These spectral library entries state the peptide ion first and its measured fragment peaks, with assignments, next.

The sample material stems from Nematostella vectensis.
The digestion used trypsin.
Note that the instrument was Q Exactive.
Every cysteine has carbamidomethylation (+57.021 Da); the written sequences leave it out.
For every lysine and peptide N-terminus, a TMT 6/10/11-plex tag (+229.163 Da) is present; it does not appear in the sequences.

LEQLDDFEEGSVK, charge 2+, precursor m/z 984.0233
100.102,"328"
120.081,"521" [F immonium]
140.047,"1150"
158.136,"443"
168.065,"317"
176.159,"1490"
188.159,"885"
219.147,"236"
229.166,"299"
230.170,"10000" [cleaved tag]
258.108,"225" [int(EQ)]
289.095,"252"
307.105,"362"
315.259,"1986" [a1]
325.115,"241"
343.253,"3533" [b1]
376.275,"6763" [y1]
444.118,"472"
444.301,"994" [a2]
472.296,"4045" [b2]
473.328,"260"
475.343,"1614" [y2]
489.323,"445"
562.375,"1243" [y3]
572.359,"787" [a3]
600.354,"3811" [b3]
619.396,"3918" [y4]
685.444,"671" [a4]
713.438,"1654" [b4]
730.420,"286"
748.439,"2166" [y5]
828.465,"4241" [b5]
877.480,"1295" [y6]
905.456,"276"
943.492,"5264" [b6]
1024.549,"3596" [y7]
1062.566,"353" [a7]
1090.560,"1198" [b7]
1121.563,"304" [y8-18]
1139.576,"2466" [y8]
1191.605,"340" [a8]
1219.601,"1820" [b8]
1236.589,"226" [y9-18]
1254.603,"1726" [y9]
1320.646,"295" [a9]
1348.644,"1451" [b9]
1367.687,"1152" [y10]
1405.666,"681" [b10]
1464.701,"414" [a11]
1474.688,"627" [b11-18]
1477.731,"296" [y11-18]
1492.695,"933" [b11]
1495.747,"731" [y11]
1573.752,"352" [b12-18]
1591.770,"652" [b12]
1606.776,"351" [y12-18]
1609.776,"295"
1624.785,"1039" [y12]
1737.869,"774"
1791.892,"1174"
1808.912,"1226"
1809.905,"4871"
1931.008,"244"
1949.024,"2185"
Posterior probability: 99%

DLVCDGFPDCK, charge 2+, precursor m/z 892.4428
110.071,"1814"
120.081,"551" [F immonium]
133.042,"485" [C(cam) immonium]
136.075,"427"
138.054,"612"
140.047,"4456"
150.054,"457"
158.135,"616"
164.046,"669"
168.065,"1043"
175.118,"1075"
176.159,"2140"
182.057,"468"
188.159,"1002"
230.169,"10000" [cleaved tag]
273.211,"804"
284.088,"428"
289.094,"590"
307.104,"1265"
315.257,"469"
325.115,"855"
343.253,"1198"
345.196,"5220" [b1]
355.193,"676"
369.208,"510"
375.129,"493" [int(VCD)]
376.274,"3442" [y1]
430.284,"1853" [a2]
456.337,"439"
458.279,"4497" [b2]
489.358,"589"
504.767,"401"
529.353,"1005" [a3]
536.304,"6885" [y2]
557.347,"3057" [b3]
561.270,"618"
585.380,"767"
626.413,"494"
689.385,"455" [a4]
717.379,"835" [b4]
748.383,"6538" [y4]
784.065,"466"
784.394,"410"
799.460,"684"
832.403,"5015" [b5]
860.454,"547"
889.423,"2147" [b6]
895.454,"566" [y5]
952.471,"4346" [y6]
1008.500,"2205" [a7]
1036.493,"2449" [b7]
1067.497,"667" [y7]
1158.609,"491"
1162.596,"512"
1227.530,"1578" [y8]
1248.570,"1572" [b9]
1295.654,"401"
1326.587,"710" [y9]
1439.680,"564" [y10]
1513.789,"853"
1554.687,"432"
1625.717,"1021"
1626.714,"2184"
1765.859,"586"
Posterior probability: 99%

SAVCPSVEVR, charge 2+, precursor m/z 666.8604
102.055,"312" [E immonium]
112.087,"452" [R-17 immonium]
115.086,"403"
116.070,"447"
133.043,"906" [C(cam) immonium]
142.097,"550"
157.097,"368" [int(PS-28)]
157.107,"262" [y1-18]
158.092,"1324" [y1-17]
167.081,"683" [int(PS-18)]
175.118,"6426" [y1]
176.159,"1180"
185.091,"425" [int(PS)]
188.159,"951"
201.123,"401" [int(VE-28)]
229.117,"613" [int(VE)]
230.169,"4382" [cleaved tag]
257.160,"1271" [y2-17]
266.149,"433" [int(PSV-18)]
274.186,"9443" [y2]
284.159,"301" [int(PSV)]
289.206,"1052" [a1]
317.201,"2432" [b1]
324.172,"1082"
327.111,"347"
360.243,"897" [a2]
368.191,"339"
370.228,"233" [b2-18]
402.216,"276"
407.208,"753"
413.201,"851" [int(PSVE)]
416.215,"494"
426.179,"331"
456.742,"481"
459.311,"889" [a3]
487.306,"3882" [b3]
504.332,"295"
512.269,"280" [int(PSVEV)]
556.328,"668"
573.232,"401"
589.327,"234" [y5]
619.341,"1242" [a4]
647.336,"5039" [b4]
651.854,"489"
669.353,"591" [y6-17]
686.380,"1948" [y6]
775.468,"3071"
803.424,"509" [a6]
813.408,"1302" [b6-18]
829.384,"287" [y7-17]
831.420,"2058" [b6]
846.410,"1814" [y7]
902.492,"842" [a7]
912.475,"359" [b7-18]
930.488,"1298" [b7]
945.478,"1483" [y8]
1016.515,"1803" [y9]
1031.535,"529" [a8]
1059.530,"3669" [b8]
1103.546,"2091"
1157.562,"1113"
1174.584,"4395"
1175.581,"10000"
1314.697,"1340"
Posterior probability: 99%

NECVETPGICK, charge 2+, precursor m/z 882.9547
110.071,"564"
133.043,"482" [C(cam) immonium]
138.055,"393"
140.047,"3752"
150.055,"404"
155.081,"326" [int(PG)]
158.136,"489"
164.047,"677"
168.065,"1072"
176.159,"1726"
182.057,"584"
188.159,"1022"
230.170,"9424" [cleaved tag]
247.196,"449"
266.078,"920"
284.088,"536"
289.094,"460"
307.104,"1487"
316.217,"607" [a1]
325.115,"1439"
337.183,"570"
344.212,"2484" [b1]
355.193,"2427"
369.210,"317" [int(TPGI)]
376.275,"3062" [y1]
379.176,"382"
445.260,"1417" [a2]
473.255,"2981" [b2]
505.317,"416"
536.305,"3743" [y2]
605.290,"1202" [a3]
633.284,"3354" [b3]
646.335,"1228"
649.388,"643" [y3]
704.358,"1451" [a4]
706.410,"868" [y4]
732.353,"2423" [b4]
747.382,"335"
803.463,"10000" [y5]
804.388,"334"
833.399,"972" [a5]
837.450,"674"
860.483,"506"
860.938,"1305"
861.395,"5132" [b5]
904.509,"2573" [y6]
918.411,"854"
934.448,"1094" [a6]
944.431,"779" [b6-18]
962.443,"4688" [b6]
1015.548,"443" [y7-18]
1033.552,"1965" [y7]
1116.517,"928" [b8]
1132.623,"853" [y8]
1201.607,"355" [a9]
1229.601,"869" [b9]
1292.653,"1135" [y9]
1389.624,"384" [b10]
1421.688,"497" [y10]
1535.740,"547"
1589.752,"734"
1606.771,"1053"
1607.769,"4358"
1746.886,"1614"
Posterior probability: 99%

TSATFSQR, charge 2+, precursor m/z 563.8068
101.071,"982" [Q immonium]
105.066,"317"
110.071,"473"
112.087,"923" [R-17 immonium]
115.087,"362"
116.071,"735"
120.081,"2455" [F immonium]
136.075,"265"
154.061,"276"
158.092,"1226" [y1-17]
175.119,"6162" [y1]
176.159,"1074"
188.159,"889"
216.097,"1006" [int(SQ)]
230.170,"4124" [cleaved tag]
242.113,"255"
248.180,"419"
268.140,"279"
269.124,"670"
286.150,"742" [y2-17]
287.190,"349"
303.176,"453" [y2]
303.221,"543" [a1]
320.134,"274"
331.217,"1104" [b1]
338.144,"620"
356.155,"963"
360.199,"304"
373.181,"751" [y3-17]
376.275,"373"
390.209,"492" [y3]
390.255,"241" [a2]
418.249,"835" [b2]
461.290,"367" [a3]
489.286,"1708" [b3]
520.250,"261" [y4-17]
531.805,"869"
532.787,"260"
539.794,"244"
541.792,"1826"
548.801,"472"
572.323,"1120" [b4-18]
590.333,"3684" [b4]
638.321,"495" [y5]
693.373,"268"
709.358,"400" [y6]
709.412,"817"
719.390,"564" [b5-18]
737.401,"2389" [b5]
796.387,"1453" [y7]
806.424,"679" [b6-18]
823.447,"339"
824.433,"1642" [b6]
841.458,"453"
897.439,"1678"
925.450,"630"
933.436,"296"
951.455,"1267"
968.477,"3125"
969.474,"10000"
997.464,"241"
1073.545,"318"
1090.580,"248"
1108.593,"1904"
Posterior probability: 99%

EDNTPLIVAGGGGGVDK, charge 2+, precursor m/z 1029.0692
100.103,"228"
140.047,"356"
158.136,"322"
176.159,"1147"
183.149,"366" [int(PL-28)]
188.159,"572"
211.143,"798" [int(PL)]
248.180,"211"
313.243,"205"
324.227,"639" [int(PLI)]
330.269,"247"
331.217,"829" [a1]
359.212,"2135" [b1]
375.272,"212"
376.241,"334"
376.275,"10000" [y1]
377.222,"205"
402.254,"352"
459.332,"7471"
474.238,"5181" [b2]
491.266,"201"
491.301,"1945" [y2]
560.286,"467" [a3]
571.252,"247" [b3-17]
588.281,"3052" [b3]
590.369,"466" [y3]
645.298,"1011"
647.390,"656" [y4]
661.333,"3420" [a4]
671.318,"630" [b4-18]
689.328,"4856" [b4]
704.411,"781" [y5]
742.354,"496"
761.433,"989" [y6]
768.367,"233" [b5-18]
786.380,"354" [b5]
789.384,"188"
818.455,"1124" [y7]
855.437,"201"
871.469,"1072" [a6]
875.475,"3181" [y8]
899.465,"3279" [b6]
946.512,"4324" [y9]
984.552,"767" [a7]
1012.548,"3020" [b7]
1020.061,"226" [precursor-18^2+]
1045.581,"2942" [y10]
1111.617,"1689" [b8]
1158.664,"945" [y11]
1182.653,"723" [b9]
1211.673,"210" [a10]
1239.678,"221" [b10]
1271.752,"201" [y12]
1368.801,"1713" [y13]
1584.893,"700"
1681.859,"287" [b16]
1682.859,"857"
1699.914,"278"
1828.970,"235"
1882.984,"322"
1900.002,"901"
2014.100,"967"
2022.104,"234"
2040.114,"1732"
Posterior probability: 99%